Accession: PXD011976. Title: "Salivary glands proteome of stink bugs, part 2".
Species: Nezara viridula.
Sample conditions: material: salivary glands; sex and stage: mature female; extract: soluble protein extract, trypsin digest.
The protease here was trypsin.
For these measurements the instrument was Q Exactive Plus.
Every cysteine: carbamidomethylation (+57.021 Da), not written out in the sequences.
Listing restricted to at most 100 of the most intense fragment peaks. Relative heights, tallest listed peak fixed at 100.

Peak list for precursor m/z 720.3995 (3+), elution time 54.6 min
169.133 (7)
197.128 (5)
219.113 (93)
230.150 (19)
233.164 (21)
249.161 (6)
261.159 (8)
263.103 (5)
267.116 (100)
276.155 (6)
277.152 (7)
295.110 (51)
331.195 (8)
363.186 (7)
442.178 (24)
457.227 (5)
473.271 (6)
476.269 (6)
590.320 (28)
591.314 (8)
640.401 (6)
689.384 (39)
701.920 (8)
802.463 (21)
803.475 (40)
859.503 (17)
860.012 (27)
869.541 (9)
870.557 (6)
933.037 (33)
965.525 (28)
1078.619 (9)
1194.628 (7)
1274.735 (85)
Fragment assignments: 276.155 = y2 +EK; 363.186 = y3 +S; 476.269 = y4 +L; 590.320 = y5 +N; 689.384 = y6 +V; 802.463 = y7 +L; 965.525 = y8 +Y; 1078.619 = y9 +I; 1274.735 = y11 +PV; 701.920 = y12(2+) +K; 859.503 = y15(2+) +ITT; 933.037 = y16(2+) +F; 295.110 = b2 +YM; 442.178 = b3 +F; 267.116 = a2; 169.133 = int. PV-28; 197.128 = int. PV; 230.150 = int. TK; 233.164 = int. FI-28; 249.161 = int. IY-28; 261.159 = int. FI; 277.152 = int. IY; 331.195 = int. TTK; 473.271 = int. PVIY
Call: YMFITTKPVIYLVNLSEK (0.99)
Elemental formula: C103H163N21O27S
Monoisotopic mass: 2158.1748 Da
Error: +0.9 ppm
Backbone bonds with an ion: 12 of 17
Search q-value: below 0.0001